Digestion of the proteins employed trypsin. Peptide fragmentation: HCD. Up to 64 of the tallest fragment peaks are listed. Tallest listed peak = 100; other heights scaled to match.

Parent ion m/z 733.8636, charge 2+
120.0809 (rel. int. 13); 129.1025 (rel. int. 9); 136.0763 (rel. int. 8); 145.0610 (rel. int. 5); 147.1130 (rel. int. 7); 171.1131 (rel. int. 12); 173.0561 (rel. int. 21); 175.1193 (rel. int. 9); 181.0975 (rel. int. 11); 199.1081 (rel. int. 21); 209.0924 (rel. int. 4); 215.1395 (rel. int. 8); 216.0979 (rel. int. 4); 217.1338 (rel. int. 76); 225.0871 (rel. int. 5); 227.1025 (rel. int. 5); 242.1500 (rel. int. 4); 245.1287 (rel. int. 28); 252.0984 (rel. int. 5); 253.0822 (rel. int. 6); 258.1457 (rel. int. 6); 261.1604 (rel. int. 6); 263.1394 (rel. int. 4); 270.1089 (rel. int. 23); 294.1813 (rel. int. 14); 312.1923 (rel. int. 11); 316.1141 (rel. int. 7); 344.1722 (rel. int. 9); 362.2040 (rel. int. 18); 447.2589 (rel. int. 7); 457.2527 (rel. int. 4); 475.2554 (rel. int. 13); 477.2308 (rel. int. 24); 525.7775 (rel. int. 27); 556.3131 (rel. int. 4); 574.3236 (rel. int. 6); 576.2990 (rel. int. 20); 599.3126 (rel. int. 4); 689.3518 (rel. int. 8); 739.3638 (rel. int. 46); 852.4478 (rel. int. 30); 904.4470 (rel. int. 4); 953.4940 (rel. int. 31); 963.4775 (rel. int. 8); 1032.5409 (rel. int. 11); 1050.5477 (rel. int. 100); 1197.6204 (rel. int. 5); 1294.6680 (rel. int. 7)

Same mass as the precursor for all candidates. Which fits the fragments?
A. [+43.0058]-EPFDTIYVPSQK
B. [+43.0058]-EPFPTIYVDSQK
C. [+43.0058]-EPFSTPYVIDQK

[+43.0058]-EPFPTIYVDSQK, listed as B.

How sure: 0.99
Fragment assignments: {"immonium F": 120.0809, "y1-H2O": 129.1025, "immonium Y": 136.0763, "a1": 145.0610, "y1": 147.1130, "internal PT-CO": 171.1131, "b1": 173.0561, "internal PT-H2O": 181.0975, "internal PT": 199.1081, "internal TI": 215.1395, "internal SQ": 216.0979, "internal PF-CO": 217.1338, "internal PF": 245.1287, "b2-H2O": 252.0984, "y2-NH3": 258.1457, "internal YV": 263.1394, "b2": 270.1089, "internal PTI-H2O": 294.1813, "internal PTI": 312.1923, "y3": 362.2040, "internal PTIY": 475.2554, "y4": 477.2308, "y9++": 525.7775, "internal PFPTI": 556.3131, "internal PTIYV": 574.3236, "y5": 576.2990, "y10++": 599.3126, "internal PTIYVD": 689.3518, "y6": 739.3638, "y7": 852.4478, "y8": 953.4940, "y9-H2O": 1032.5409, "y9": 1050.5477, "y10": 1197.6204, "y11": 1294.6680}